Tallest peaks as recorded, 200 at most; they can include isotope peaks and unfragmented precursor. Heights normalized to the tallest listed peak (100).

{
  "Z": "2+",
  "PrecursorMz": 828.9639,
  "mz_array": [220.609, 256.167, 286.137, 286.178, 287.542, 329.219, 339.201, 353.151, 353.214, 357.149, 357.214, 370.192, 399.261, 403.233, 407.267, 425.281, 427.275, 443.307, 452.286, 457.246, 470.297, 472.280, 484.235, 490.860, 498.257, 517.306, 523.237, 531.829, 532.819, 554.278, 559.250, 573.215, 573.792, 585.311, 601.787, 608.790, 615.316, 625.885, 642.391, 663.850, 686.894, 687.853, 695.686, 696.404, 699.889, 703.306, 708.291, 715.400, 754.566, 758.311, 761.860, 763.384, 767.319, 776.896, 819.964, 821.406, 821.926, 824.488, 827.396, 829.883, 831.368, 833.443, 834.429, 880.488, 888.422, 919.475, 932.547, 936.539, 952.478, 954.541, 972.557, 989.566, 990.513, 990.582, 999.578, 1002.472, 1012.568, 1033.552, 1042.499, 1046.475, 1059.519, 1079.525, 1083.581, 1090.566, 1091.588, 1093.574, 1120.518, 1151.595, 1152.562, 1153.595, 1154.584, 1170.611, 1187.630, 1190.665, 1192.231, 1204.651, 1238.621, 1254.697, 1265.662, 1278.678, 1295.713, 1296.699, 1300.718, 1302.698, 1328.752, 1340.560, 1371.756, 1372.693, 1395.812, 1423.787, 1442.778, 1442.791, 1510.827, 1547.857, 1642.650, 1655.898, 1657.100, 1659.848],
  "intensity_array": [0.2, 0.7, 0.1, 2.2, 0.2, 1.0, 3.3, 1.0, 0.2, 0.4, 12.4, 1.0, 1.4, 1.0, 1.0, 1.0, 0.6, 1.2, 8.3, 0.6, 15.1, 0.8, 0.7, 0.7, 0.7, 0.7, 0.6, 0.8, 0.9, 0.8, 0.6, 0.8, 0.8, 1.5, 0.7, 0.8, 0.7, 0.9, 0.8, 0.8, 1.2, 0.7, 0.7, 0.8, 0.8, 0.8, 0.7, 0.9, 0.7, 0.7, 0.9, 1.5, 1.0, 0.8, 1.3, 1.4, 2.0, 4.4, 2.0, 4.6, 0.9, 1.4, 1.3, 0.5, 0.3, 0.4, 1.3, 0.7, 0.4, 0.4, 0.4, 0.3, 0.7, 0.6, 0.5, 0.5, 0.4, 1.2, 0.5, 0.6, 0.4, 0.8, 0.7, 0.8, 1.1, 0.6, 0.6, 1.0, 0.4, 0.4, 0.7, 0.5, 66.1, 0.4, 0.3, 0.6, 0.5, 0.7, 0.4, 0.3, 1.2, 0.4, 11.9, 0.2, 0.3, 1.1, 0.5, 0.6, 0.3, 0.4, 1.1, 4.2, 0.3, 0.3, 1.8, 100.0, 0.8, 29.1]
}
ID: TIAALPGK[+72.0211]ESTLGQAK
ID confidence: weak
Peak identities:
m/z 1187.630: y11
m/z 470.297: b5
m/z 357.214: b4
m/z 1300.718: y12
m/z 452.286: b5-H2O
m/z 824.488: b8
m/z 1442.791: y14
m/z 339.201: b4-H2O
m/z 286.178: b3
m/z 585.311: y11-H2O++
m/z 833.443: y8
m/z 819.964: parent-H2O++
m/z 1033.552: y9
m/z 329.219: a4
m/z 403.233: y4
m/z 1090.566: y10
m/z 256.167: IAA internal
m/z 1254.697: b12
m/z 1371.756: y13
m/z 1170.611: y11-NH3
m/z 1510.827: b15

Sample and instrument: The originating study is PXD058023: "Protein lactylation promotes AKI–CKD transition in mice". Sample species: Mus musculus. The sample: material: kidney. Protein cleavage by trypsin. These spectra were measured on timsTOF Pro. Fragments with a clear isotope pattern were recalculated as singly charged ions.